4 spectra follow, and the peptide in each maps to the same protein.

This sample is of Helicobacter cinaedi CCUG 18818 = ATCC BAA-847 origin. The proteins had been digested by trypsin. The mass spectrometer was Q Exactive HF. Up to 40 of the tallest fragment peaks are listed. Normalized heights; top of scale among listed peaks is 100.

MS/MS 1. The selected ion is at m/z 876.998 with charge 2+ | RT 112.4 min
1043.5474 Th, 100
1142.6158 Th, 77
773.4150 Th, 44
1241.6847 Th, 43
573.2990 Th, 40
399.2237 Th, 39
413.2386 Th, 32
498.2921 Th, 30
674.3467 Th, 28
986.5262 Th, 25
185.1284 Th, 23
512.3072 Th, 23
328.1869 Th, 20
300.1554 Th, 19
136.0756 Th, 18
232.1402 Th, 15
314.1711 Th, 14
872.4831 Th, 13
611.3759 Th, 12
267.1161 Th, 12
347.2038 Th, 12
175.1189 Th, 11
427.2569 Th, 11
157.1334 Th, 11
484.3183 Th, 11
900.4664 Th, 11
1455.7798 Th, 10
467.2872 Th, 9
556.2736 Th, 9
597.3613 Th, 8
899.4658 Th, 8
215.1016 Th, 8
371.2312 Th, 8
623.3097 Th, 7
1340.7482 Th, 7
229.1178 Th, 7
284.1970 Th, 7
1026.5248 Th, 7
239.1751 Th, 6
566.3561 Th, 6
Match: LAIDVVVGNVVTPEATR (confidence 0.99)
Peak assignments: {"a2": 157.1334, "y1": 175.1189, "b2": 185.1284, "int DV": 215.1016, "int ID": 229.1178, "int AID": 300.1554, "int DVV": 314.1711, "int IDV": 328.1869, "y3": 347.2038, "int AIDV": 399.2237, "b4": 413.2386, "int IDVV": 427.2569, "b5": 512.3072, "y5-NH3": 556.2736, "y5": 573.2990, "b6": 611.3759, "y6": 674.3467, "y7": 773.4150, "y8": 872.4831, "y9": 986.5262, "y10-NH3": 1026.5248, "y10": 1043.5474, "y11": 1142.6158, "y12": 1241.6847, "y13": 1340.7482, "y14": 1455.7798}

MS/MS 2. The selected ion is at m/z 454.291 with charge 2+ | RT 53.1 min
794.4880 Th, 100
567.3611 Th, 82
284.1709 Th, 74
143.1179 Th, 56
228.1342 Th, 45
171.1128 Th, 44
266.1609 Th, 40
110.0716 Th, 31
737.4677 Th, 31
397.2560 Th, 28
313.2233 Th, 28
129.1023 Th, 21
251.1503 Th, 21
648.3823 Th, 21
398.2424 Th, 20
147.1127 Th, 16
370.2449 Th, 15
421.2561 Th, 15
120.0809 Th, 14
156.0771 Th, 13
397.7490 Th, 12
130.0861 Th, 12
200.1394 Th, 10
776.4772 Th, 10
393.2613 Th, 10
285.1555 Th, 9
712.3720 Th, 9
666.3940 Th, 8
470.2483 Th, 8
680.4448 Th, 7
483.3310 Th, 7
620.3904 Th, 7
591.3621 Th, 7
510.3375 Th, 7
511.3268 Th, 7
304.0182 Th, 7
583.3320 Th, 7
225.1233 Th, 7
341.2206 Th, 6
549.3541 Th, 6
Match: LGGIGIIHK (confidence 0.99)
Peak assignments: {"imm H": 110.0716, "y1-H2O": 129.1023, "y1-NH3": 130.0861, "a2": 143.1179, "y1": 147.1127, "b2": 171.1128, "a3": 200.1394, "b3": 228.1342, "int IH": 251.1503, "y2-H2O": 266.1609, "y2": 284.1709, "int GGIG": 285.1555, "a4": 313.2233, "b4": 341.2206, "a5": 370.2449, "y3": 397.2560, "y8²⁺": 397.7490, "b5": 398.2424, "int GIIH": 421.2561, "a6": 483.3310, "y4": 510.3375, "b6": 511.3268, "y5": 567.3611, "y6": 680.4448, "y7": 737.4677, "y8": 794.4880}

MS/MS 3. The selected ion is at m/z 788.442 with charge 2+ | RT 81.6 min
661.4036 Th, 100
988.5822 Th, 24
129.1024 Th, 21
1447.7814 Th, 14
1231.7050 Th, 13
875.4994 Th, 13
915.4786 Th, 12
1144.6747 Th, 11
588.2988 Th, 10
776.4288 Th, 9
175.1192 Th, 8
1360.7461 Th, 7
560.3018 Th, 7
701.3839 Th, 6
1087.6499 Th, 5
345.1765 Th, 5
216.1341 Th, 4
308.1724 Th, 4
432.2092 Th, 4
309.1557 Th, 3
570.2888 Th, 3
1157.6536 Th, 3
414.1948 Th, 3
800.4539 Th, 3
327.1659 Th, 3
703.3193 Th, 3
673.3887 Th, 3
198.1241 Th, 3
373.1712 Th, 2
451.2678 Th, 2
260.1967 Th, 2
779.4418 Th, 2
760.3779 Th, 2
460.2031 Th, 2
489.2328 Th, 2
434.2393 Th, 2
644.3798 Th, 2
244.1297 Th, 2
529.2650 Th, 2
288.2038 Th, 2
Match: KSESGVIVDPIYIR (confidence 0.99)
Peak assignments: {"y1": 175.1192, "b2-H2O": 198.1241, "b2": 216.1341, "int SGV": 244.1297, "y2": 288.2038, "b3-H2O": 327.1659, "b3": 345.1765, "int ESGV": 373.1712, "b4-H2O": 414.1948, "b4": 432.2092, "y3-NH3": 434.2393, "y3": 451.2678, "b5": 489.2328, "a6": 560.3018, "b6-H2O": 570.2888, "b6": 588.2988, "y5-NH3": 644.3798, "y5": 661.4036, "a7": 673.3887, "b7": 701.3839, "y6": 776.4288, "parent-H2O²⁺": 779.4418, "b8": 800.4539, "y7": 875.4994, "b9": 915.4786, "y8": 988.5822, "y9": 1087.6499, "y10": 1144.6747, "y11": 1231.7050, "y12": 1360.7461, "y13": 1447.7814}

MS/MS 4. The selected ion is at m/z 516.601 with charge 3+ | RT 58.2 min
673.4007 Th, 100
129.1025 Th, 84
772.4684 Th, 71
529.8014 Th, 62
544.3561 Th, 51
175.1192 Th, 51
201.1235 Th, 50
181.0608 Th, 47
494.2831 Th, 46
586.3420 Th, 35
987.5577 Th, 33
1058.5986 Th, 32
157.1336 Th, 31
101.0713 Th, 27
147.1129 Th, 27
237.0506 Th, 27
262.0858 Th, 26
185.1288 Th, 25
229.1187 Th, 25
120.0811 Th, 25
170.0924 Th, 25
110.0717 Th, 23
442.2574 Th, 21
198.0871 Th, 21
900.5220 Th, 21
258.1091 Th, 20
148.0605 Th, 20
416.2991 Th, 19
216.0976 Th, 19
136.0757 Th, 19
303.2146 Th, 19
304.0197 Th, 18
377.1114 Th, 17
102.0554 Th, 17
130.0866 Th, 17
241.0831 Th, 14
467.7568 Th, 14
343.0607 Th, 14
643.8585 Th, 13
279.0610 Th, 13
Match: NM(+15.99)DIASQVEQIKR (confidence 0.99)
Peak assignments: {"imm Q": 101.0713, "imm E": 102.0554, "int IA-CO": 157.1336, "y1": 175.1192, "int IA": 185.1288, "b2-CH4SO": 198.0871, "int DI-CO": 201.1235, "int SQ": 216.0976, "int DI": 229.1187, "int EQ": 258.1091, "b2": 262.0858, "y2": 303.2146, "b3": 377.1114, "y3": 416.2991, "y7-NH3²⁺": 442.2574, "y8²⁺": 494.2831, "y9²⁺": 529.8014, "y4": 544.3561, "y10²⁺": 586.3420, "y11²⁺": 643.8585, "y5": 673.4007, "y6": 772.4684, "y7": 900.5220, "y8": 987.5577, "y9": 1058.5986}

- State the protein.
  Inosine-5'-monophosphate dehydrogenase (guaB, A0AAI8ML05).

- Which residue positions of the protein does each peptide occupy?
  LGGIGIIHK (63-71), NMDIASQVEQIKR (72-84), KSESGVIVDPIYIR (87-100), LAIDVVVGNVVTPEATR (264-280).

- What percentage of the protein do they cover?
  That is 53 of 481 residues, so 11%.